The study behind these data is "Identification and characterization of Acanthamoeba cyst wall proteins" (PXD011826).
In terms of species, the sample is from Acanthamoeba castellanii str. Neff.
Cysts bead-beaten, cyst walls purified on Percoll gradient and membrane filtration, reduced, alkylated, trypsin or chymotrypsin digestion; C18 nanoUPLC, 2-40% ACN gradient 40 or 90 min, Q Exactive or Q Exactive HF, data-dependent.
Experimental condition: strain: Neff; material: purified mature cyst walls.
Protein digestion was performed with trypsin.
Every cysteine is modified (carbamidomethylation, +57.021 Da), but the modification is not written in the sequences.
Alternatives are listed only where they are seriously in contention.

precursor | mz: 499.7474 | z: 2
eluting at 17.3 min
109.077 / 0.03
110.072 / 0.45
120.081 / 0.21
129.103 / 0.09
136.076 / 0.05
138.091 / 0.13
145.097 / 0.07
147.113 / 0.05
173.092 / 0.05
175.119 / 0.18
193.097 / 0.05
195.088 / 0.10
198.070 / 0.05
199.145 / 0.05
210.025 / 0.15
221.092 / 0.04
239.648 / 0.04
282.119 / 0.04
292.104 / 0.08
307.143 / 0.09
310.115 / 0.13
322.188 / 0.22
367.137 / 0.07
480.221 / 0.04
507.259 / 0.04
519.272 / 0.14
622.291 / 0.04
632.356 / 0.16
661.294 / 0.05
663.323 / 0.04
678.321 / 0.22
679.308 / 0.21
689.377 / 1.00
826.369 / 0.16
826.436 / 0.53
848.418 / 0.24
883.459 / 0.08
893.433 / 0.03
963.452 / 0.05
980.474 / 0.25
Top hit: DGHGLCIAR
Assignment confidence: 0.99
Modified residues: only the fixed ones
Chemical formula: C40H67N15O13S
Monoisotopic mass: 997.4763 Da
Explained intensity: 52%
Observed mass: 997.480 Da
Order taken from the database: C6-A8
Fragment ions: {"y(1)": 175.119, "y(4)": 519.272, "y(5)": 632.356, "y(6)": 689.377, "y(7)": 826.436, "y(8)": 883.459, "b(3)": 310.115, "b(4)": 367.137, "b(5)": 480.221, "b(3)-H2O": 292.104, "a(3)": 282.119, "int. GH": 195.088, "Imm-H": 110.072}